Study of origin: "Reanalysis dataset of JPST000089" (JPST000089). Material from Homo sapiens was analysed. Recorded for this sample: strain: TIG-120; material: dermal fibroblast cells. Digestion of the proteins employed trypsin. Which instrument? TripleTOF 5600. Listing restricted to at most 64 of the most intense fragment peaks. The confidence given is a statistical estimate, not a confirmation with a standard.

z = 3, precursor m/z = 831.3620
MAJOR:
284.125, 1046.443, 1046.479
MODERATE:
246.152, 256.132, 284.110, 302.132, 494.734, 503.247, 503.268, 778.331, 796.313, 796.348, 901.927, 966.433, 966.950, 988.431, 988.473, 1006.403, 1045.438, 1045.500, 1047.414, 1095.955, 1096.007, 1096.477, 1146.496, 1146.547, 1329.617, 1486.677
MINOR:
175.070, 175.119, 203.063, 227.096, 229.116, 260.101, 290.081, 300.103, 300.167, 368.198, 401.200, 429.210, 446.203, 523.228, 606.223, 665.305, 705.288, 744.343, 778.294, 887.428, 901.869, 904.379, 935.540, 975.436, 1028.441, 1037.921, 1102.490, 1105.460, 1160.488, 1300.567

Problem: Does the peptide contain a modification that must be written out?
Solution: Yes. Modification entry: carbamidomethylation on C5, carbamidomethylation on C7 and carbamidomethylation on C16.

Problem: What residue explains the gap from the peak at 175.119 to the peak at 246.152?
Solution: The spacing comes out at 71.033. That corresponds to alanine (A), residue mass 71.037.

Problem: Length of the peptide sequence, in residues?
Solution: The peptide has 21 residues.

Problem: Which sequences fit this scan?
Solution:
1. DSVVC[Carbamidomethyl]EC[Carbamidomethyl]RPGWTGPLC[Carbamidomethyl]DQEAR, 0.99

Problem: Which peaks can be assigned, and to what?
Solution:
* 175.119 = y1
* 246.152 = y2
* 446.203 = y7^2
* 494.734 = y8^2
* 1486.677 = y13
* 966.433 = y16^2
* 1046.443 = y17^2
* 203.063 = b2
* 302.132 = b3
* 401.200 = b4
* 1006.403 = b8
* 1160.488 = b10
* 1028.441 = y9-NH3
* 1037.921 = y17-NH3^2
* 284.125 = b3-H2O
* 175.070 = a2